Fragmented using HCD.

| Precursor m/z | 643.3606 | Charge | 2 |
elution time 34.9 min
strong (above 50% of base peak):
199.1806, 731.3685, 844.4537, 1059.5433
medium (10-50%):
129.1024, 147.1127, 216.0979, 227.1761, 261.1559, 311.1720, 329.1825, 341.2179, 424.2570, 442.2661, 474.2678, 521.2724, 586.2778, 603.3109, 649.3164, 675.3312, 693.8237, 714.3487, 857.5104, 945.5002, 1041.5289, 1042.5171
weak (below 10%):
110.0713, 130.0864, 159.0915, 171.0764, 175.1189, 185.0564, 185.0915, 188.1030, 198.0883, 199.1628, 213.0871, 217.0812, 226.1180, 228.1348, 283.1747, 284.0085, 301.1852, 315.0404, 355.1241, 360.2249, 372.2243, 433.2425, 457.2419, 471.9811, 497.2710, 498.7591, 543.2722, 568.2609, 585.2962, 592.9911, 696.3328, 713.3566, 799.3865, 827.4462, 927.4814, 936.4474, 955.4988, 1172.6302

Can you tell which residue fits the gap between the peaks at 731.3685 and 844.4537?
The separation is 113.0852, consistent with leucine or isoleucine (L/I) at residue mass 113.0841.

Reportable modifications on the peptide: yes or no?
None.

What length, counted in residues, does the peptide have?
Residue count: 11.

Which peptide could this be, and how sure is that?
  LLNTLQENVNK | almost certain

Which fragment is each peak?
199.1806 a2; 1059.5433 y9; 731.3685 y6; 844.4537 y7; 603.3109 y5; 945.5002 y8; 227.1761 b2; 714.3487 y6-17; 129.1024 y1-18; 261.1559 y2; 1042.5171 y9-17; 311.1720 LNT-18 internal; 216.0979 NT internal; 147.1127 y1; 474.2678 y4; 586.2778 y5-17; 1041.5289 y9-18; 424.2570 b4-18; 341.2179 b3; 521.2724 y9-18^2+; 329.1825 LNT internal; 442.2661 b4; 228.1348 LN internal; 713.3566 y6-18; 188.1030 NT-28 internal; 457.2419 y4-17; 1172.6302 y10; 585.2962 y5-18; 130.0864 y1-17; 360.2249 y3; 927.4814 y8-18; 198.0883 NT-18 internal